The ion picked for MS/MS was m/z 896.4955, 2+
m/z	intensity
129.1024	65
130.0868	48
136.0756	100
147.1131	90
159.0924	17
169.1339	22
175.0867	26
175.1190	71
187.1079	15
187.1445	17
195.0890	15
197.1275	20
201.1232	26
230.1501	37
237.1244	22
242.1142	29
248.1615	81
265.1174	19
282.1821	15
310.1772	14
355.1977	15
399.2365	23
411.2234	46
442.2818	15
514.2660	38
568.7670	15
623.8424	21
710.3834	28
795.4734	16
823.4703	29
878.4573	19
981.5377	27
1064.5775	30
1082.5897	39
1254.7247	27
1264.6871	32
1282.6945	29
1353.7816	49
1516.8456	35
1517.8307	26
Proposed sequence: ELRDPVISATLSVYTK (99%)
Mods: none | Elemental formula: C80H134N20O26 | Monoisotopic mass: 1790.9778 Da | Protein: AAA+ ATPase domain-containing protein (CHLRE_02g107050v5, A0A2K3E2P7) | Protein's organism: Chlamydomonas reinhardtii | Measured neutral mass: 1790.976 Da | Stretches of unproven order: E1-R3, P5-V6, S8-A9, L11-S12
Fragment matches: 147.1131 is y1, 248.1615 is y2, 411.2234 is y3, 399.2365 is b3, 514.2660 is b4, 710.3834 is b6, 823.4703 is b7, 981.5377 is b9, 1082.5897 is b10, 1282.6945 is b12, 129.1024 is y1-H2O, 130.0868 is y1-NH3, 230.1501 is y2-H2O, 1064.5775 is b10-H2O, 1264.6871 is b12-H2O, 795.4734 is a7, 169.1339 is internal-PV-CO, 187.1079 is internal-SV, 197.1275 is internal-PV, 201.1232 is internal-IS, 237.1244 is internal-YT-CO, 265.1174 is internal-YT, 136.0756 is Y immonium

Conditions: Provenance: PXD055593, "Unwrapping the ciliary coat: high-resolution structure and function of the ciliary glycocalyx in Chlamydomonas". Sample origin: Chlamydomonas reinhardtii. Recorded for this sample: strain: M32; genotype: wild type; material: isolated cilia. Digestion protease: trypsin. Note that the data were acquired on Q Exactive HF with HCD fragmentation.